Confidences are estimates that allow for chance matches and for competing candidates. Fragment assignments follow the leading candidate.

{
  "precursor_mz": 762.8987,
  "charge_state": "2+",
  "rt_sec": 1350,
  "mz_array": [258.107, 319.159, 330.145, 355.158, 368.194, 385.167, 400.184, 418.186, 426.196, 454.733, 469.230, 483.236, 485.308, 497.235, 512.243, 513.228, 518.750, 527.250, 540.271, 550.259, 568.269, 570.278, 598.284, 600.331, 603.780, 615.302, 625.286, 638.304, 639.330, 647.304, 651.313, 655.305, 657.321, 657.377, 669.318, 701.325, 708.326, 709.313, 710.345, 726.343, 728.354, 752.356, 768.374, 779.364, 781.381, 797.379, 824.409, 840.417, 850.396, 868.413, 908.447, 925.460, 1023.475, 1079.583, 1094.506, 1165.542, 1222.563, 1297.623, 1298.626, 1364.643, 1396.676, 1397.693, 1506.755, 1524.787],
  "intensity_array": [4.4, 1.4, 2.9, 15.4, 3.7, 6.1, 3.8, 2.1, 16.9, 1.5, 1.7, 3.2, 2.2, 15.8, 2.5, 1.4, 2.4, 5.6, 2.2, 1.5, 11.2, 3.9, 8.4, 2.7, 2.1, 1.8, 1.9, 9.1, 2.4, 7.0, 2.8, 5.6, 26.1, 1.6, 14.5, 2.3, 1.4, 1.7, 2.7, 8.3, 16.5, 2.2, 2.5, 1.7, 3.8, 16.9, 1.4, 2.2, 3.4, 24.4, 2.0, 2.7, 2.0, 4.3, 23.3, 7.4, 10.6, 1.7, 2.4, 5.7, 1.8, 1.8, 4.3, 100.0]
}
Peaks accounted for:
| m/z | ion |
|---|---|
| 319.159 | y(3) |
| 824.409 | y(7) |
| 925.460 | y(8) |
| 570.278 | y(10)^2+ |
| 1297.623 | y(12) |
| 1396.676 | y(13) |
| 485.308 | b(5) |
| 600.331 | b(6) |
| 1524.787 | p |
| 1298.626 | y(12) 13C |
Match: KVASVDTYTLQDGK
Confidence: favoured

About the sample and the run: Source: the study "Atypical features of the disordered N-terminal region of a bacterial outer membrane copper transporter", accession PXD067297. The sample was prepared from Caulobacter vibrioides NA1000. Sample conditions: strain: NA1000; medium: PYE. Digestion of the proteins employed trypsin. Source instrument: timsTOF Pro.